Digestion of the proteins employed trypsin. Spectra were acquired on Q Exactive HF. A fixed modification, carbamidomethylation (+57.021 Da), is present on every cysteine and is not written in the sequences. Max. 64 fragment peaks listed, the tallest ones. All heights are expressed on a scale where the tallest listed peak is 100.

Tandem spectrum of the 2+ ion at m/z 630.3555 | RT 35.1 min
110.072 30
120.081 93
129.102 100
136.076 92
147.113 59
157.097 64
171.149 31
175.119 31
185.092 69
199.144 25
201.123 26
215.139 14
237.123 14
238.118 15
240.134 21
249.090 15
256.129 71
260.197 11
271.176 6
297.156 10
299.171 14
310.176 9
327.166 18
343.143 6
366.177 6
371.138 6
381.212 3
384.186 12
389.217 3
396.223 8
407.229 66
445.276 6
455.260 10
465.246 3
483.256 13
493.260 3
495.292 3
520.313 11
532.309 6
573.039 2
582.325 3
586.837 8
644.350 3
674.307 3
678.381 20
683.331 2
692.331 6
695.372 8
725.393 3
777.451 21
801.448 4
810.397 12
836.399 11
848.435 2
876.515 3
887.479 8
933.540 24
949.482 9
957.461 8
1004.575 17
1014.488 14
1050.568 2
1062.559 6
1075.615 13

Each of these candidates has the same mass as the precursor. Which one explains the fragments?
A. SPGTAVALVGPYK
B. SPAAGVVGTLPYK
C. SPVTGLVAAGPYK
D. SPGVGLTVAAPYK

Choose B, SPAAGVVGTLPYK. How many b and y ions match? 6 for A, 17 for B, 6 for C and 6 for D.

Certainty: 0.99
Fragment annotation: 129.102 y1-H2O; 136.076 imm Y; 147.113 y1; 157.097 a2; 171.149 int VV-CO; 185.092 b2; 199.144 int VV; 215.139 int TL; 238.118 b3-H2O; 240.134 int PAA; 256.129 b3; 297.156 int PAAG; 299.171 a4; 310.176 y2; 327.166 b4; 366.177 b5-H2O; 384.186 b5; 389.217 y3-H2O; 396.223 int PAAGV; 407.229 y3; 455.260 a6; 465.246 b6-H2O; 483.256 b6; 495.292 int PAAGVV; 520.313 y4; 582.325 b7; 586.837 y12 2+; 678.381 y6; 777.451 y7; 876.515 y8; 933.540 y9; 1004.575 y10; 1075.615 y11